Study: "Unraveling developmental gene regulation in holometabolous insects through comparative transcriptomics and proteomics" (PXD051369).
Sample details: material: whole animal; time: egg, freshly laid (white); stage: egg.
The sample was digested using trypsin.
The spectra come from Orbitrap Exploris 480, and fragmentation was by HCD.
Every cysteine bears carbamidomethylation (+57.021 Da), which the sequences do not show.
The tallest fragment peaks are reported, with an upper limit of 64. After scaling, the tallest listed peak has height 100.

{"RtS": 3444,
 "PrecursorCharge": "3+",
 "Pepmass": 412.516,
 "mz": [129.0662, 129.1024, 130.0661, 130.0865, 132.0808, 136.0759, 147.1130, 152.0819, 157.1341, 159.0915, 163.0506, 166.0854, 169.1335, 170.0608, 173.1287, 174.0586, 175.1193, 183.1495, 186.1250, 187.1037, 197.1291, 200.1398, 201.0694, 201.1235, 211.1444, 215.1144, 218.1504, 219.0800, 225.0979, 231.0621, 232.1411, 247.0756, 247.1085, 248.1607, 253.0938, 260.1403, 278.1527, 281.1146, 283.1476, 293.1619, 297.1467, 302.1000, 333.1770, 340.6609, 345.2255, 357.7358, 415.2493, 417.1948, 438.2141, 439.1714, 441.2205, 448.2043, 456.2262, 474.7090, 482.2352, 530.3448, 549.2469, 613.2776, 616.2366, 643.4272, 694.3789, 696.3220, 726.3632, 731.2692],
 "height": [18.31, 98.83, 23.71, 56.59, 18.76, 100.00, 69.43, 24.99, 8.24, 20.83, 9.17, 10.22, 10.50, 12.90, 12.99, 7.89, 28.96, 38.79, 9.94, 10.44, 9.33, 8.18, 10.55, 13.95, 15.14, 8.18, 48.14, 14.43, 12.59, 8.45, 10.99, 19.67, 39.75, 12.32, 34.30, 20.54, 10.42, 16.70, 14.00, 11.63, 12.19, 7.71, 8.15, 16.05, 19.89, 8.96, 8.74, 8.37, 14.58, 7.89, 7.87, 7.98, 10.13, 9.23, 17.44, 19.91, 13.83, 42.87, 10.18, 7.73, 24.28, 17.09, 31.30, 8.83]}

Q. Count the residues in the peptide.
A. 10 residues in total.

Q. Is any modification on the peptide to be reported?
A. None to report.

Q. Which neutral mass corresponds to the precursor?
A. In daltons, 1234.526, from (m/z − 1.00728) × 3.

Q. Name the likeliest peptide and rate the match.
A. TWDHFTDDAK (near certain, 99%)

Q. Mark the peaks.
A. 129.1024 -> y1-H2O, 130.0865 -> y1-NH3, 147.1130 -> y1, 159.0915 -> imm(W), 200.1398 -> y2-H2O, 201.1235 -> y2-NH3, 218.1504 -> y2, 260.1403 -> a2, 302.1000 -> internal DDA, 333.1770 -> y3, 417.1948 -> y7++, 439.1714 -> internal WDH, 448.2043 -> y4, 474.7090 -> y8++, 549.2469 -> y5, 696.3220 -> y6